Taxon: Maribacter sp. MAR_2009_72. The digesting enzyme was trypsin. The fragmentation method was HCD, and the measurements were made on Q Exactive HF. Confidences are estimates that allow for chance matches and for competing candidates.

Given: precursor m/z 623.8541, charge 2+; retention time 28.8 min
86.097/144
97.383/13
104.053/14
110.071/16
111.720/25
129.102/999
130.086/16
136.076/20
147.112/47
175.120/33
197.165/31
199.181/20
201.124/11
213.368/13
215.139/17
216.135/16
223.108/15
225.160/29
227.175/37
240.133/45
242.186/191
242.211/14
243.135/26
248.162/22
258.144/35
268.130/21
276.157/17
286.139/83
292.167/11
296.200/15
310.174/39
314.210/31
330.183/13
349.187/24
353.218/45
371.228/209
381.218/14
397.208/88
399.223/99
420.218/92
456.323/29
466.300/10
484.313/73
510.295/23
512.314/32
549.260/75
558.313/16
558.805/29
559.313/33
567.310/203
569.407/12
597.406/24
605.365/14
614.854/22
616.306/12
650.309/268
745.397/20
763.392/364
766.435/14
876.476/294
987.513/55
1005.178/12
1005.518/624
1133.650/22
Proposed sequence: IKEILTEASSR (99%)
Mods: none
Chemical formula: C53H95N15O19
Monoisotopic mass: 1245.6929 Da
Precursor mass error: +0.6 ppm
Explained intensity: 59%
Cleavages seen: 8 of 10
Protein: Small ribosomal subunit protein uS2 (rpsB, A0A1H4MRI2)
Residues whose order the peaks leave open: A8-S10
Peaks accounted for: {"imm L/I": 86.097, "y1": 175.120, "int(IL-CO)": 199.181, "int(LT)": 215.139, "b2-NH3": 225.160, "int(IL)": 227.175, "int(KE-H2O)": 240.133, "b2": 242.186, "int(EI)": 243.135, "int(KE)": 258.144, "b3-H2O": 353.218, "b3": 371.228, "y4": 420.218, "b4-H2O": 466.300, "b4": 484.313, "y5": 549.260, "y10²⁺": 567.310, "y6": 650.309, "y7": 763.392, "y8": 876.476, "y9-H2O": 987.513, "y9": 1005.518}